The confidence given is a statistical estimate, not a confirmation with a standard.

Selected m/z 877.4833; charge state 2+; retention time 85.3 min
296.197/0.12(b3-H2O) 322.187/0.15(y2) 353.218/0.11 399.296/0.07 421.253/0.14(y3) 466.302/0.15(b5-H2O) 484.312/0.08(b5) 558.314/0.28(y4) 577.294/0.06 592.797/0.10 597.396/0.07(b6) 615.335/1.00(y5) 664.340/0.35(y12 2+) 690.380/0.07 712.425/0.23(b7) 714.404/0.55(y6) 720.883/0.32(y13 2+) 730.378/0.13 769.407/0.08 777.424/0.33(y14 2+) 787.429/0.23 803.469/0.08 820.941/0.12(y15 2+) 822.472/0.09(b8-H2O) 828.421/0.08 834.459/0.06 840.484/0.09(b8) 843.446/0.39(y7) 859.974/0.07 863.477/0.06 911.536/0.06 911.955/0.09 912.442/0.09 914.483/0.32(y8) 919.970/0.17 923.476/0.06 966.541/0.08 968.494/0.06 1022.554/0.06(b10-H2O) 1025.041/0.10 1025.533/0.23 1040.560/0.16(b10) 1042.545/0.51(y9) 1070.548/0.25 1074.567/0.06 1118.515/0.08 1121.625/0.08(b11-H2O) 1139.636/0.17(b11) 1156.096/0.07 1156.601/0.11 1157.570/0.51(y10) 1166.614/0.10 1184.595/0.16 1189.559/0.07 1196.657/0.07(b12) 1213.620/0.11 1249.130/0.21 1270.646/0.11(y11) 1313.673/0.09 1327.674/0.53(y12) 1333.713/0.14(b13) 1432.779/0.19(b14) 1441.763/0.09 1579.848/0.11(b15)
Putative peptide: ISLIGLDQAEVGHVFR
Confidence: high
Not ruled out: none close
Modifications: none | Elemental formula: C79H128N22O23 | Mass error: -0.1 ppm | Matched intensity: 68% | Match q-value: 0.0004 | Measured neutral mass: 1752.952 Da

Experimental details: Experimental condition: organism: acid mine drainage microbial community; material: biofilm; time: time point 0; setting: laboratory bioreactor, 40 °C, aerobic. Protease for the digest: trypsin. Fragmentation by CID; spectra measured on LTQ Orbitrap Velos.